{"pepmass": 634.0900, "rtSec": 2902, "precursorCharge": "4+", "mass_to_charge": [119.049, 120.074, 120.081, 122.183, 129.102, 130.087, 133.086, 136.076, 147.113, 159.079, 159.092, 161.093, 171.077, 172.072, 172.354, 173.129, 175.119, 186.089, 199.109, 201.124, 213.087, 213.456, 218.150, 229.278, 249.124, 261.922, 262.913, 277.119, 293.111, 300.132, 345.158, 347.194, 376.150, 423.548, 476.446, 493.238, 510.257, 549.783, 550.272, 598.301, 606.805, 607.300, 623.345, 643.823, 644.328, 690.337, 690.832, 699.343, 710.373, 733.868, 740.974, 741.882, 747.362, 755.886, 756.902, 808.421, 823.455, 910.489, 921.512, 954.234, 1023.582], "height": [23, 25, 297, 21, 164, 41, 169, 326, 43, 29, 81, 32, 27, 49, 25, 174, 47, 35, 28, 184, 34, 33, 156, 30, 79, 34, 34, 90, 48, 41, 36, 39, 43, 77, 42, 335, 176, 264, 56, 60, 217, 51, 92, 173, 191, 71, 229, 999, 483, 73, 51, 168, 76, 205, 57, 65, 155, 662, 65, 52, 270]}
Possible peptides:
#1 KLRDQNDDLNGQILSLSLYEAK, 99%
Modifications: none
Chemical formula: C109H181N31O38
Calculated mass: 2532.3184 Da
Share of listed intensity explained: 68%
Source protein: Rab11 family-interacting protein 4 (RAB11FIP4, Q86YS3)
Precursor neutral mass: 2532.331 Da
Order not shown by the fragments: K1-D8, G11-Q12
Assignments: 699.343 is b12++, 910.489 is y8, 710.373 is y6, 493.238 is b8++, 136.076 is Imm-Y, 1023.582 is y9, 549.783 is b9++, 690.832 is b12-NH3++, 606.805 is b10++, 755.886 is b13++, 201.124 is y2-NH3, 510.257 is y4, 129.102 is y1-H2O, 218.150 is y2, 823.455 is y7, 623.345 is y5, 747.362 is b13-NH3++, 690.337 is b12-H2O++, 598.301 is b10-NH3++, 172.072 is NG internal, 147.113 is y1, 300.132 is NGQ internal, 130.087 is y1-NH3, 347.194 is y3, 186.089 is GQ internal

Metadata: In terms of species, the sample is from Homo sapiens. The spectra were recorded with HCD fragmentation.